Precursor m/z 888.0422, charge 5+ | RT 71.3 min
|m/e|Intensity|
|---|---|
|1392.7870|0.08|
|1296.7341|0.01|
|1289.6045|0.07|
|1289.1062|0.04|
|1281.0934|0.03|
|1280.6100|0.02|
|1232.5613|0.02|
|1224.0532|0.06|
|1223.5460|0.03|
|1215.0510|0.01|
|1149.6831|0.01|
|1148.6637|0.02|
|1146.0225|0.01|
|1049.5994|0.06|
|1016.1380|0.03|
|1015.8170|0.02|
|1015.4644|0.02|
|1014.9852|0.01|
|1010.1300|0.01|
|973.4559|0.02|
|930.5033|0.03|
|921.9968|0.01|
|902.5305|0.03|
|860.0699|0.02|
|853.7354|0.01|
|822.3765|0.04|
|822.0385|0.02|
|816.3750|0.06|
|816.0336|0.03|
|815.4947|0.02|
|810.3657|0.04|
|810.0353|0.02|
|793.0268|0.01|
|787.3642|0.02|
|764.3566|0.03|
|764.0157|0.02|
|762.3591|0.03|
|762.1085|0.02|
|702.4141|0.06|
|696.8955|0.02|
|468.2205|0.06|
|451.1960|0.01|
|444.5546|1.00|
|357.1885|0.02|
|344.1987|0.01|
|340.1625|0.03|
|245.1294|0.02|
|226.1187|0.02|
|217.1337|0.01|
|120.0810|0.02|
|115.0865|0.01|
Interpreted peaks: 120.0810: imm. F; 340.1625: internal PQN; 344.1987: internal PFV; 468.2205: internal PQNQ; 696.8955: y13++; 702.4141: y7+; 764.0157: b20+++; 764.3566: b20+++ iso1; 793.0268: b21+++; 815.4947: y8+; 822.0385: b22+++; 822.3765: b22+++ iso1; 902.5305: y9+; 921.9968: y17-NH3++; 930.5033: y17++; 1015.4644: b27+++; 1049.5994: y10+; 1148.6637: y11+; 1223.5460: b22-H2O++; 1224.0532: b22-NH3++; 1232.5613: b22++; 1289.1062: b23++; 1289.6045: b23++ iso1; 1392.7870: y13+
Match: KGDVLHM[Oxidation]HYTGKLEDGTEFDSSLPQNQPFVFSLGTGQVIK
Assignment confidence: 0.90
Modifications: oxidation on M7
Molecular formula: C198H303N51O63S
Mass error: -1.1 ppm
Intensity explained: 34%
Bond coverage: 10 of 39
From protein: Peptidyl-prolyl cis-trans isomerase FKBP2 (FKBP2, P26885)
Residues: 48-87

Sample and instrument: Sample species: Homo sapiens. The proteins were cleaved with trypsin. Fragmentation: HCD.